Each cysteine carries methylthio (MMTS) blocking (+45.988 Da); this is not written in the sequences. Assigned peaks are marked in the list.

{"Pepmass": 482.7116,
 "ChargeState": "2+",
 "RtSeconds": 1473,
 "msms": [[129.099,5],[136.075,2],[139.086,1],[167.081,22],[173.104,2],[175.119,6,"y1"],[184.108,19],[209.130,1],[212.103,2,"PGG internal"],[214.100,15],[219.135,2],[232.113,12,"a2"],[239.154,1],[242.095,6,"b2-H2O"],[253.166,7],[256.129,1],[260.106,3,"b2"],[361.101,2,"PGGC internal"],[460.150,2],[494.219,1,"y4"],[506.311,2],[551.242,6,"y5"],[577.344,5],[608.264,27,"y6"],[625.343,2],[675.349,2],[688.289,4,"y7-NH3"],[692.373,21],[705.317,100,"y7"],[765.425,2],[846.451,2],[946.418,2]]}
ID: QMPGGCVAR
How sure: confident
Modified residues: only the fixed ones
Molecular formula: C37H65N13O11S3
Calculated mass: 963.4089 Da
Error: -0.2 ppm
Bonds covered: 5 of 8
Source protein: Guanylate cyclase (EOD39_8564, A0A662YZ26)
Residues: 2610-2618
Measured neutral mass: 963.409 Da
Specificity: one end was not made by the enzyme
Order not shown by the fragments: Q1-M2, C6-A8

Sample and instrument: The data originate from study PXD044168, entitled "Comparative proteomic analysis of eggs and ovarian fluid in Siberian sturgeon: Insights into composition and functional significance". The sample comes from Acipenser baerii. Digestion enzyme: trypsin. Instrument for these spectra: Orbitrap Exploris 480.